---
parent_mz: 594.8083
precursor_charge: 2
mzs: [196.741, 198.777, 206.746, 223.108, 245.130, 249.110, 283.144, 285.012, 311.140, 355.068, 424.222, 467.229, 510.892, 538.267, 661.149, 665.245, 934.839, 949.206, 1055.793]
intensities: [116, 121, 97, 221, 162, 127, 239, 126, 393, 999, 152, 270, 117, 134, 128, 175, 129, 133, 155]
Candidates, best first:
- FYIINAPFGF | near certain, 99%
Theoretical neutral mass: 1187.6015 Da; Backbone bonds with an ion: 5 of 9; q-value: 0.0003; Protein: SEC14 cytosolic factor (SEC14, P24280); Precursor neutral mass: 1187.602 Da
Fragment assignments: y(2) (223.108) | a(2) (283.144) | b(2) (311.140) | b(3) (424.222) | y(4) (467.229) | y(5) (538.267)

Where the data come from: Sampled organism(s): Saccharomyces cerevisiae. Recorded for this sample: material: affinity pull-down eluate. Digestion protease: trypsin. Acquisition was done on Orbitrap Fusion Lumos. Charge deconvolution was applied to those fragments whose charge was readable.